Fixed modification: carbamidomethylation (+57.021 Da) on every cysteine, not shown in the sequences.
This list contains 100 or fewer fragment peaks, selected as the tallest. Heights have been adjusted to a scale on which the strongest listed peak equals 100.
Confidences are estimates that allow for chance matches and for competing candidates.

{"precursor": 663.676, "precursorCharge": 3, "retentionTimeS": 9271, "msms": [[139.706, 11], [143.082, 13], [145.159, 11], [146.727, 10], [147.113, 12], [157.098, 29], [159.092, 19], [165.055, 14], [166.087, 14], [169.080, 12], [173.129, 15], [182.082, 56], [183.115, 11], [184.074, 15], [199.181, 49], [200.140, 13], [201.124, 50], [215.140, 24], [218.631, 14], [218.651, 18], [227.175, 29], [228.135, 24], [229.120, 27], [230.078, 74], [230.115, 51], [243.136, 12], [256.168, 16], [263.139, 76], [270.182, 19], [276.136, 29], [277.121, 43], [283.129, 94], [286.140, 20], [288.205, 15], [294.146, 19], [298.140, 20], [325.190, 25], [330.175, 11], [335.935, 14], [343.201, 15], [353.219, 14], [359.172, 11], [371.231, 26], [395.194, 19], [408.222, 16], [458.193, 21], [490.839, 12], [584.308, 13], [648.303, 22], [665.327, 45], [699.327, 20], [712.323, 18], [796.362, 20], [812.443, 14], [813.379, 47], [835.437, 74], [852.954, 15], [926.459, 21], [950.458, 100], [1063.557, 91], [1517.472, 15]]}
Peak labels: y1 (147.113) | b2 (230.078) | internal IDG (286.140) | y3 (408.222) | b4 (458.193) | y5-NH3 (648.303) | y5 (665.327) | b6 (699.327) | b7-NH3 (796.362) | b7 (813.379) | y7 (835.437) | b8 (926.459) | y8 (950.458) | y9 (1063.557)
Peptide: DNLDLQNIIDGIQENFK 0.99
Molecular formula: C86H137N23O31 | Monoisotopic mass: 1987.9851 Da | Matched intensity: 35% | Cleavages seen: 10 of 16 | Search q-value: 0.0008 | Protein: Tetraspanin (NEMVEDRAFT_v1g106390, A7S6C1) | Residues: 133-149 | Taxon: Nematostella vectensis | Precursor neutral mass: 1988.006 Da | Order taken from the database: D1-N2, L3-D4, L5-Q6, G11-I12, Q13-E14, N15-F16

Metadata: The sample originates from Nematostella vectensis. Conditions of this sample: material: whole polyps (3 females pooled); strain: North Carolina population; treatment: control (20 °C, normal conditions). Proteins were subjected to digestion with trypsin. Mass spectrometer: Q Exactive. Fragmentation method: HCD.